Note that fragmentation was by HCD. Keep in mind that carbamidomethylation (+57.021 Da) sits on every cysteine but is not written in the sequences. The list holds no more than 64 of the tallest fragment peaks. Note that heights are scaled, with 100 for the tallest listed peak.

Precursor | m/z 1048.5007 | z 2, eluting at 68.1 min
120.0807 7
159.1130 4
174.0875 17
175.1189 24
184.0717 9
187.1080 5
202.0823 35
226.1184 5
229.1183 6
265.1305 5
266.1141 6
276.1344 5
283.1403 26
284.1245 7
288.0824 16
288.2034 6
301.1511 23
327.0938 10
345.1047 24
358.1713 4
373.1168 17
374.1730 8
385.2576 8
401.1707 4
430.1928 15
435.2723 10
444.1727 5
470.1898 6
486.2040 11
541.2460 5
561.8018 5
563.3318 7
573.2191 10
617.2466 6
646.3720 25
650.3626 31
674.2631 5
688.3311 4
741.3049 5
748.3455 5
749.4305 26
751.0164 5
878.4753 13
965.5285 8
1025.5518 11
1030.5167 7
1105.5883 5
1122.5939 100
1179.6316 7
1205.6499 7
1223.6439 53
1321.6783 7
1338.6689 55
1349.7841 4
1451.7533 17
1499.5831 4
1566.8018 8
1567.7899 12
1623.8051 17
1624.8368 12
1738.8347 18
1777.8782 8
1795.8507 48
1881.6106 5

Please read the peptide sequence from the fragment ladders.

The precursor appears at m/z 1048.5007 with charge 2+; its neutral mass is 2094.987 Da.

y ladder (C-terminus first), start = water + proton (19.018):
y1 175.1189: +156.1011 = R
y2 288.2034: +113.0845 = L/I
y3 435.2723: +147.0689 = F
y4 563.3318: +128.0595 = Q
y5 650.3626: +87.0308 = S
y6 749.4305: +99.0679 = V
y7 878.4753: +129.0448 = E
y8 1025.5518: +147.0765 = F
y9 1122.5939: +97.0421 = P
y10 1223.6439: +101.0500 = T
y11 1338.6689: +115.0250 = D
y12 1451.7533: +113.0844 = L/I
y14 1623.8051: +172.0518 = a gap, perhaps D + G
y15 1738.8347: +115.0296 = perhaps D
y16 1795.8507: +57.0160 = G
The last y ion falls 300.14 short of MH+, which corresponds to a gap, not read here

Reading from the N-terminal end, the b series starts at a proton (1.007):
b2 202.0823: +201.0750 = a gap, perhaps N + S
b3 301.1511: +99.0688 = V
b4 358.1713: +57.0202 = G

From these steps alone: {201.0750}VG{115.0296}{172.0518}LDTPFEVSQFLR. L = Leu or Ile.

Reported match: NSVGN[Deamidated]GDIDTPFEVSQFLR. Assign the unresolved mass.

201.0750 = NS (calculated 201.075)
115.0296 = N[Deamidated] (calculated 115.027)
172.0518 = GD (calculated 172.048)
The peptide's calculated mass is 2094.986 Da.

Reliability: almost certain
Ions assigned: 175.1189 [y1+], 288.2034 [y2+], 435.2723 [y3+], 563.3318 [y4+], 650.3626 [y5+], 749.4305 [y6+], 878.4753 [y7+], 1025.5518 [y8+], 1122.5939 [y9+], 561.8018 [y9++], 1223.6439 [y10+], 1338.6689 [y11+], 1451.7533 [y12+], 1623.8051 [y14+], 1738.8347 [y15+], 1795.8507 [y16+], 202.0823 [b2+], 301.1511 [b3+], 358.1713 [b4+], 184.0717 [b2-H2O+], 283.1403 [b3-H2O+], 284.1245 [b3-NH3+], 741.3049 [b8-NH3+], 174.0875 [a2+], 159.1130 [internal SV-CO], 187.1080 [internal SV], 229.1183 [internal DI], 276.1344 [internal QF], 288.0824 [internal N[Deamidated]GD], 345.1047 [internal GN[Deamidated]GD], 374.1730 [internal PFE], 688.3311 [internal PFEVSQ], 120.0807 [imm. F]